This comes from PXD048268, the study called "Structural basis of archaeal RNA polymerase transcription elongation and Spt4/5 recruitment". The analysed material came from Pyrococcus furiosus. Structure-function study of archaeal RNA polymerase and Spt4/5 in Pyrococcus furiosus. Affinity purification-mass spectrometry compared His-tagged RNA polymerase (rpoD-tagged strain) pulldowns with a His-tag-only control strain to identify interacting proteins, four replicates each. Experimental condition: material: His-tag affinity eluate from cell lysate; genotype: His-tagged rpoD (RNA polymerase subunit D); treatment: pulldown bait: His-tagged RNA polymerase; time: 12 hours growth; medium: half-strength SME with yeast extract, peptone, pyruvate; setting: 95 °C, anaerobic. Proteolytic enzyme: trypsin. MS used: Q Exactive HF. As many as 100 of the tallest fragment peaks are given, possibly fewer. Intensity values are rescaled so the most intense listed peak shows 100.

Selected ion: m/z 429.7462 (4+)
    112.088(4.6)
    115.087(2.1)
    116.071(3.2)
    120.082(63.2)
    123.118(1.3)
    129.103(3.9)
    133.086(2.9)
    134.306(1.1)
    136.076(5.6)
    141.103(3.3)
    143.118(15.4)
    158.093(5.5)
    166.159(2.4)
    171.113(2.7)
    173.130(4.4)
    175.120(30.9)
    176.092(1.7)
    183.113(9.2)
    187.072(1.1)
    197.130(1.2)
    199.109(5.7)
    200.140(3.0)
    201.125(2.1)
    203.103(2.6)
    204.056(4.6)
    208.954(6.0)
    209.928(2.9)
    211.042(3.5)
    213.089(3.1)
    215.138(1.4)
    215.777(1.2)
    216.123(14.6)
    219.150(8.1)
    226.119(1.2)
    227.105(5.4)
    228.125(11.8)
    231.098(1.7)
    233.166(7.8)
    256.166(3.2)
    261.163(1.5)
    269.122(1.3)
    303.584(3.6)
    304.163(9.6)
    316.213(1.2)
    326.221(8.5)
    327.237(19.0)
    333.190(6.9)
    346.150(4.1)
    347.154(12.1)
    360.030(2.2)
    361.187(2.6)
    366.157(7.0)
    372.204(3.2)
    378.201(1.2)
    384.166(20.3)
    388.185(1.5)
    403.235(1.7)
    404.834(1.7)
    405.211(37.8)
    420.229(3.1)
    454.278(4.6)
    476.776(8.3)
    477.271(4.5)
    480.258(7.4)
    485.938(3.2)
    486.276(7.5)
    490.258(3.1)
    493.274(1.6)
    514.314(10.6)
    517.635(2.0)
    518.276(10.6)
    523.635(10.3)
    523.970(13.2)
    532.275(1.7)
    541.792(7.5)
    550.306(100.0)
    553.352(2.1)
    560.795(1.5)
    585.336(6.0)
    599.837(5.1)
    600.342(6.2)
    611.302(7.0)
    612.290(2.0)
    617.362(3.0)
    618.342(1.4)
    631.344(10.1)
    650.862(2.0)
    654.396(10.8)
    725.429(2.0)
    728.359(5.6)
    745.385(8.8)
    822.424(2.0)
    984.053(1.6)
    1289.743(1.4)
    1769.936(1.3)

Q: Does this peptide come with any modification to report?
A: No, none to report.

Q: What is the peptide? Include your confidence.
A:
  FIRNSIRPDVLTER - 99%

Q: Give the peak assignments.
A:
| m/z | ion |
|---|---|
| 550.306 | b9(2+) |
| 120.082 | immonium F |
| 405.211 | y3 |
| 175.120 | y1 |
| 523.970 | y13(3+) iso1 |
| 523.635 | y13(3+) |
| 304.163 | y2 |
| 183.113 | int. SI-H2O |
| 233.166 | a2 |
| 541.792 | b9-NH3(2+) |
| 600.342 | y5-NH3 |
| 158.093 | y1-NH3 |
| 599.837 | b10(2+) |
| 454.278 | int. SIRP |
| 112.088 | immonium R-NH3 |
| 173.130 | int. SI-CO |
| 485.938 | y12(3+) |
| 213.089 | int. PD |
| 617.362 | y5 |
| 203.103 | int. TE-CO |
| 201.125 | int. SI |
| 231.098 | int. TE |
| 493.274 | y8(2+) |
| 261.163 | b2 |
| 388.185 | y3-NH3 |
| 215.138 | int. LT |
| 618.342 | b5 |
| 197.130 | int. LT-H2O |

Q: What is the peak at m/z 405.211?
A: m/z 405.211 is labelled y3, which refers to the last 3 residues (TER), charge 1+.

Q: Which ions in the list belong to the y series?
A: y1, y2, y3, y5, y8, y12 and y13.